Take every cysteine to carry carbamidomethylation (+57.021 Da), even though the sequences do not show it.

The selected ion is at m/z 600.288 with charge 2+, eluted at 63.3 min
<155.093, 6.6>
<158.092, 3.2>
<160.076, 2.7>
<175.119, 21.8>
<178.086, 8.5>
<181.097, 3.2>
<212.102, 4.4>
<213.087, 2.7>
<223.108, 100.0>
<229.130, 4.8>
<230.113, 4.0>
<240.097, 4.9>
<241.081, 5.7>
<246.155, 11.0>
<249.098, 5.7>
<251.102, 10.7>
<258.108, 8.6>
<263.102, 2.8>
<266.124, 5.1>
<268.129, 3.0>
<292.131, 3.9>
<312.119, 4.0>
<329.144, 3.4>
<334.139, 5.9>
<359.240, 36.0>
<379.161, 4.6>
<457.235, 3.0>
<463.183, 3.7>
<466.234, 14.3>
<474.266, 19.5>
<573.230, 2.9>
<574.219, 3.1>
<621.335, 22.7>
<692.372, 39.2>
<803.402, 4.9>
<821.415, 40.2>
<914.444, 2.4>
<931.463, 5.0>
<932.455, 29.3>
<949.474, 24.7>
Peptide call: SYQEAFDIAR 0.99
Modified residues: none
Calculated mass: 1198.5619 Da
Bonds covered: 8 of 9
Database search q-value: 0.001
Measured neutral mass: 1198.561 Da
Residues whose order the peaks leave open: S1-Y2
Peak identities:
<155.093, 6.6> none
<158.092, 3.2> y(1)-NH3
<160.076, 2.7> none
<175.119, 21.8> y(1)
<178.086, 8.5> none
<181.097, 3.2> none
<212.102, 4.4> none
<213.087, 2.7> none
<223.108, 100.0> a(2)
<229.130, 4.8> y(2)-NH3
<230.113, 4.0> internal QE-CO
<240.097, 4.9> internal QE-H2O
<241.081, 5.7> none
<246.155, 11.0> y(2)
<249.098, 5.7> none
<251.102, 10.7> b(2)
<258.108, 8.6> internal QE
<263.102, 2.8> internal FD
<266.124, 5.1> none
<268.129, 3.0> none
<292.131, 3.9> internal YQ
<312.119, 4.0> none
<329.144, 3.4> internal QEA
<334.139, 5.9> internal AFD
<359.240, 36.0> y(3)
<379.161, 4.6> b(3)
<457.235, 3.0> none
<463.183, 3.7> internal EAFD
<466.234, 14.3> y(8)-H2O²⁺
<474.266, 19.5> y(4)
<573.230, 2.9> none
<574.219, 3.1> none
<621.335, 22.7> y(5)
<692.372, 39.2> y(6)
<803.402, 4.9> y(7)-H2O
<821.415, 40.2> y(7)
<914.444, 2.4> none
<931.463, 5.0> y(8)-H2O
<932.455, 29.3> y(8)-NH3
<949.474, 24.7> y(8)

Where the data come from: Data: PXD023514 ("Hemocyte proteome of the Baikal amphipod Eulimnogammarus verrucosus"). Experimental condition: organism: Eulimnogammarus verrucosus; material: hemocytes. Enzymatic digestion was performed using trypsin. What were the spectra measured on? Q Exactive.